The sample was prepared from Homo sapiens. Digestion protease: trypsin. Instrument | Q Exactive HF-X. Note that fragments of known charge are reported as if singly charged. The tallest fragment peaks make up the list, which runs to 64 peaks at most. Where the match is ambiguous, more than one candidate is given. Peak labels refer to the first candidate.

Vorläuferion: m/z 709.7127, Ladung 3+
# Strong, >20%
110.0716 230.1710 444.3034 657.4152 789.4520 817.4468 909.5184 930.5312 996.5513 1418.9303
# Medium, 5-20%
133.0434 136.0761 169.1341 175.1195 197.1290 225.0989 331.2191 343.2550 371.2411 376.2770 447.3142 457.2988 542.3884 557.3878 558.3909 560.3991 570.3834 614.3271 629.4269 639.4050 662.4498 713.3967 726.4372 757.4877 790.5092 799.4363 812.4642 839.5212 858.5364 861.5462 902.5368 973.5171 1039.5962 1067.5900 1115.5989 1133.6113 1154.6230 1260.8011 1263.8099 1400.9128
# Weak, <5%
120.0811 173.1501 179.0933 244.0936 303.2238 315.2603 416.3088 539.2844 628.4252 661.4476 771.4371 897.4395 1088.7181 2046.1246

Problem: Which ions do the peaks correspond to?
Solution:
y1: 175.1195
y8: 973.5171
b1: 343.2550
b2: 457.2988
b3: 570.3834
b4: 657.4152
b5: 817.4468
b6: 930.5312
b7: 1067.5900
b8: 1154.6230
y3-CH4SO: 371.2411
y5-CH4SO: 614.3271
y6-CH4SO: 713.3967
y7-CH4SO: 812.4642
y8-CH4SO: 909.5184
y9-CH4SO: 996.5513
y10-CH4SO: 1133.6113
b4-H2O: 639.4050
b5-H2O: 799.4363
a1: 315.2603
a3: 542.3884
a5: 789.4520
a6: 902.5368
a7: 1039.5962
int. PVVNE: 539.2844
imm. H: 110.0716
imm. C(cam): 133.0434
whole tag: 230.1710

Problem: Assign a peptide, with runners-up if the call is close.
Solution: {"(+229.16)-LNLSC(+57.02)IHSPVVNELM(+15.99)R": "high, 99%"}

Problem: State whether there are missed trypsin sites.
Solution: No site was missed.

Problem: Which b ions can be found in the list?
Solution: b1, b2, b3, b4, b5, b6, b7 and b8.

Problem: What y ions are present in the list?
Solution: y1 and y8.